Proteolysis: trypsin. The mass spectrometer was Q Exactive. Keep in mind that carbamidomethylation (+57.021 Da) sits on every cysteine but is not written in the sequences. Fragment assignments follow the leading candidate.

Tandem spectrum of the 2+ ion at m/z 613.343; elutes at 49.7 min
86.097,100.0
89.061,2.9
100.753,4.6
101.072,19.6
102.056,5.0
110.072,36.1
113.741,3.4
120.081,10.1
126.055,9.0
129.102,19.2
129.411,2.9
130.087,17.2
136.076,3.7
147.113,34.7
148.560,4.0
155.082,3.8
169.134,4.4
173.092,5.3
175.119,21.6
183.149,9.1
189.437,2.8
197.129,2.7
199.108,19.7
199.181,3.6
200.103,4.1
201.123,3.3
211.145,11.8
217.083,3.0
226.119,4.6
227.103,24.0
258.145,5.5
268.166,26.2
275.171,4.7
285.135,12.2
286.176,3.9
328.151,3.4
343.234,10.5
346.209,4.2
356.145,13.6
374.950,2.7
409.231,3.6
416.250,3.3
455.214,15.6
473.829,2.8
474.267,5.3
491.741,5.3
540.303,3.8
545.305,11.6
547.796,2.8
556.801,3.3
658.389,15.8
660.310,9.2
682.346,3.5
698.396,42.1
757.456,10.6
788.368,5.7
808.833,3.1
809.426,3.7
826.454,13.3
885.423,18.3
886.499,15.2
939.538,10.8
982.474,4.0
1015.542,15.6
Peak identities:
| m/z | ion |
|---|---|
| 147.113 | y_1 +K |
| 275.171 | y_2 +Q |
| 346.209 | y_3 +A |
| 474.267 | y_4 +Q |
| 545.305 | y_5 +A |
| 658.389 | y_6 +L |
| 757.456 | y_7 +V |
| 886.499 | y_8 +E |
| 1015.542 | y_9 +E |
| 556.801 | y_10++ +P |
| 211.145 | b_2 +IP |
| 129.102 | y_1-H2O |
| 130.087 | y_1-NH3 |
| 258.145 | y_2-NH3 |
| 547.796 | y_10-H2O++ |
| 183.149 | a_2 |
| 356.145 | internal PEE |
| 455.214 | internal PEEV |
| 86.097 | Imm-L/I |
| 101.072 | Imm-Q |
| 102.056 | Imm-E |
Candidates: {"IPEEVLAQAQK": "99%"}
Modifications: none
Chemical formula: C54H92N14O18
Bond coverage: 10 of 10
Residues whose order the peaks leave open: none